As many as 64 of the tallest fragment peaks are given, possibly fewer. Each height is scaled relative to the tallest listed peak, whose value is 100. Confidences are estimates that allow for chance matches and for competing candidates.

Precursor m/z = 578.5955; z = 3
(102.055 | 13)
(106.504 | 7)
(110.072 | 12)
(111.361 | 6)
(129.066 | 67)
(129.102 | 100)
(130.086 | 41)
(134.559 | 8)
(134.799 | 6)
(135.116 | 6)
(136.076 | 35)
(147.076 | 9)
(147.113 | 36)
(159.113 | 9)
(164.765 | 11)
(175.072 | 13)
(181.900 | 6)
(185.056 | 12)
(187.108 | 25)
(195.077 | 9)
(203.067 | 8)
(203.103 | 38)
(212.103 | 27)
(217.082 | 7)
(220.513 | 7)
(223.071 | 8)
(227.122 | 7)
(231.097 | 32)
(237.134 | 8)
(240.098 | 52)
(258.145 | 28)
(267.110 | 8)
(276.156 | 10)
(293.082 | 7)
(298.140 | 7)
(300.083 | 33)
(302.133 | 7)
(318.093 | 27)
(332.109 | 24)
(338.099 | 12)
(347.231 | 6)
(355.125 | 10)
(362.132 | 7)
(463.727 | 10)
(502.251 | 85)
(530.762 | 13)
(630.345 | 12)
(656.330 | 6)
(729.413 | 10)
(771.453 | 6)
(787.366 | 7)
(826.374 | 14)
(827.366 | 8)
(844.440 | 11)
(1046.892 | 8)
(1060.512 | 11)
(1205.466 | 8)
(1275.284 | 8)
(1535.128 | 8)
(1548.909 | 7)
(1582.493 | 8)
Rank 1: EQDSDVSEDVKPEEK
Estimated probability: 0.99
Other possibilities: n/a
Modified residues: none
Monoisotopic mass: 1732.7639 Da
Backbone bonds with an ion: 8 of 14
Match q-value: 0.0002
Protein match: SWI/SNF complex subunit SMARCC1 (Smarcc1, P97496)
Location: 818-832
Species: Mus musculus
Precursor neutral mass: 1732.765 Da
Marked peaks: 102.055 = a1; 129.102 = y1-H2O; 130.086 = y1-NH3; 147.113 = y1; 203.103 = y3^2+; 240.098 = b2-H2O; 258.145 = y2-H2O; 276.156 = y2; 300.083 = int(DSD-H2O); 302.133 = int(SDV); 318.093 = int(DSD); 332.109 = int(SED); 355.125 = b3-H2O; 502.251 = y4; 530.762 = y9^2+; 630.345 = y5; 729.413 = y6; 844.440 = y7; 1060.512 = y9

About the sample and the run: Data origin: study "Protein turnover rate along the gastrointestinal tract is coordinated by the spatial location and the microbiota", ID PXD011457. Derived from Mus musculus. Sample details: fraction: SAX fraction pH 3. The sample was digested using trypsin. The data were collected using HCD fragmentation.